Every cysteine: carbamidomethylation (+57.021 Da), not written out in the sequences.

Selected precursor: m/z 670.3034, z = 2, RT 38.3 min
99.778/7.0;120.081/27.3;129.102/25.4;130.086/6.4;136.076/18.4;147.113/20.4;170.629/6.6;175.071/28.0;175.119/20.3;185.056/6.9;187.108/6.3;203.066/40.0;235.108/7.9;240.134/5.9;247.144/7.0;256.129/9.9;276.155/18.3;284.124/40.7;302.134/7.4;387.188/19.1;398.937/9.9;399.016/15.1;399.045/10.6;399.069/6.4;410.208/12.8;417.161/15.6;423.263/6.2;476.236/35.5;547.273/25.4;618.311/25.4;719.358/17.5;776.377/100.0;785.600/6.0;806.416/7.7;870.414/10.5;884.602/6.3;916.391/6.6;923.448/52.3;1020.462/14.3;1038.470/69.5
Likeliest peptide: DSVDFGTAAAEEK
Confidence in the match: 99%
Modifications: none
Elemental formula: C56H86N14O24
Calculated mass: 1338.5939 Da
Precursor mass error: -1.3 ppm
Share of listed intensity explained: 77%
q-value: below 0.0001
Protein's organism: Schistosoma mansoni
Order taken from the database: D1-S2, A10-E11
Assigned peaks:
120.081  F immonium
129.102  y1-H2O
130.086  y1-NH3
147.113  y1
175.071  a2
185.056  b2-H2O
187.108  int SV
203.066  b2
276.155  y2
284.124  b3-H2O
302.134  b3
387.188  y3-H2O
417.161  b4
476.236  y4
547.273  y5
618.311  y6
719.358  y7
776.377  y8
923.448  y9
1020.462  y10-H2O
1038.470  y10

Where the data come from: Organism of origin: Schistosoma mansoni. The sample: material: esophageal fragment; time: adult, 45 days after mouse infection. Peptides were produced with trypsin as the protease.